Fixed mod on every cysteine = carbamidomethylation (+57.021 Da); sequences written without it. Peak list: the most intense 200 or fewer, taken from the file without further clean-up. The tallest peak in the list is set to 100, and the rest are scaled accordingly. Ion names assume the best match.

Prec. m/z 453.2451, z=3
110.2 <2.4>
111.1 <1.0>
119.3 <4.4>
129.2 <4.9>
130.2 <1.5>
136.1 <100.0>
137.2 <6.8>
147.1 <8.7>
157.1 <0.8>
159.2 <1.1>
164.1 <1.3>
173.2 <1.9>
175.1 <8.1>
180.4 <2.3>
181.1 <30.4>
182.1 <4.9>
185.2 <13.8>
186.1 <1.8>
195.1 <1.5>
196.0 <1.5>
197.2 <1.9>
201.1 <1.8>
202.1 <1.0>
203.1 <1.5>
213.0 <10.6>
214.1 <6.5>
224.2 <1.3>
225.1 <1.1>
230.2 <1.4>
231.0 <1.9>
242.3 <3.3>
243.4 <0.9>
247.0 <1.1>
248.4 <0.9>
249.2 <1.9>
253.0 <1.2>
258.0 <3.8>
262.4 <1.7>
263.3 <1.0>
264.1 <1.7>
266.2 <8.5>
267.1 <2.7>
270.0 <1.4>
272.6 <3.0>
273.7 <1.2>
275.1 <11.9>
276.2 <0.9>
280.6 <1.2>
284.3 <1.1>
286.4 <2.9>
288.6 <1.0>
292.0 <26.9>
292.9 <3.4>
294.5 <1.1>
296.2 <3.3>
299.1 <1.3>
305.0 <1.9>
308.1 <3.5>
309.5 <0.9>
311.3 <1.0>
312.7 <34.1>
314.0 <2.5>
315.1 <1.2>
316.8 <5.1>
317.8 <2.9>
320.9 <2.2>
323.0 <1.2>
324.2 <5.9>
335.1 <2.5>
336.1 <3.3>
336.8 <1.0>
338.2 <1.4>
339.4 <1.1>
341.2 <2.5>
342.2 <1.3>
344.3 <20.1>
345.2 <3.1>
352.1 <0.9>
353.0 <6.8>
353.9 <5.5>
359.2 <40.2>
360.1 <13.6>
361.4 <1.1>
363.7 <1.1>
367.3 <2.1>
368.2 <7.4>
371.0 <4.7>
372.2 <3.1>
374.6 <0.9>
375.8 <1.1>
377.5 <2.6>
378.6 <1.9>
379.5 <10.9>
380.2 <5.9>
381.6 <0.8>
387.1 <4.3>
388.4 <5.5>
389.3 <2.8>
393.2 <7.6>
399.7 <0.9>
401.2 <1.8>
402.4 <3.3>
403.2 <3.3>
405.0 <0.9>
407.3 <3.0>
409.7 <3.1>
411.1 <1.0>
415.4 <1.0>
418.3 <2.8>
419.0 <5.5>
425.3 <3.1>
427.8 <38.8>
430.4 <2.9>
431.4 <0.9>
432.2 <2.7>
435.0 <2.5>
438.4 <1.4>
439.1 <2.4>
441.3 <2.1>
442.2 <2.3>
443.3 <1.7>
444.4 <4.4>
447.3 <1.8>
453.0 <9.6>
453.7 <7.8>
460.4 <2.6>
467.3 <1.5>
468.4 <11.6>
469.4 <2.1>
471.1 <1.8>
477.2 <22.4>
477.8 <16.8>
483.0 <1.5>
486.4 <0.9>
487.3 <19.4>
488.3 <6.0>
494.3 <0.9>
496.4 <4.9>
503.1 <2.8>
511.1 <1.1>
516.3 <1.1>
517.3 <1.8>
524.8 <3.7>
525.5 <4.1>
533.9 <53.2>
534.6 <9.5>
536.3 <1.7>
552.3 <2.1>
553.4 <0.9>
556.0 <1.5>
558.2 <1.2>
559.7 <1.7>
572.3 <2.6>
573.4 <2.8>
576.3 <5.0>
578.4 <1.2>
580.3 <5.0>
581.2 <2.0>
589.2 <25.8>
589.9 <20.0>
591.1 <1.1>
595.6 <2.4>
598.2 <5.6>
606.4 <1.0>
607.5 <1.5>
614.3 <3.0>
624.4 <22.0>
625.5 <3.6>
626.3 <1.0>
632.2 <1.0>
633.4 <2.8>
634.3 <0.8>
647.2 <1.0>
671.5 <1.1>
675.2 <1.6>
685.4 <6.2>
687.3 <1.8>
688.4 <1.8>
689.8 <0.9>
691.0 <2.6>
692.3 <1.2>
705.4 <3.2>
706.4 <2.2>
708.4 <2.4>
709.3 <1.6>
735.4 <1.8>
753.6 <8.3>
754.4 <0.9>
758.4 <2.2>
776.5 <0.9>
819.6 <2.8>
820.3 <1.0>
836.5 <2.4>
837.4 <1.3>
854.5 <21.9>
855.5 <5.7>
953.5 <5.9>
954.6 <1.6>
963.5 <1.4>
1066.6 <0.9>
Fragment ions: y1 +R 175.1, y3 +PS 359.2, y4 +K 487.3, y5 +H 624.4, y5²⁺ 312.7, y7 +TE 854.5, y7²⁺ 427.8, y8 +V 953.5, y8²⁺ 477.2, y9²⁺ +I 533.9, b2 +YQ 292.0, y3-H2O 341.2, y8-H2O²⁺ 468.4, b2-NH3 275.1, b3-H2O 387.1, Imm-Y 136.1, y3 isotope 360.1, y4 isotope 488.3, y5 isotope 625.5, y7 isotope 855.5, y8 isotope 954.6
Candidate: YQIVTEHKPSR
Posterior probability: 0.99
Molecular formula: C60H96N18O18
Theoretical neutral mass: 1356.7150 Da
Precursor error: -1.1 ppm
Bond coverage: 7 of 10
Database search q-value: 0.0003
Neutral mass: 1356.713 Da

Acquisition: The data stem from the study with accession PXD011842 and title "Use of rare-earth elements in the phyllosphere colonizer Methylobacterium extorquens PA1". The sample was prepared from Methylorubrum extorquens PA1. Conditions of this sample: strain: PA1; material: bacterial cells. The enzyme used for digestion was trypsin. Spectra from Orbitrap Fusion, fragmentation method HCD. Fragments were measured at unit resolution, so match them within 0.5 m/z.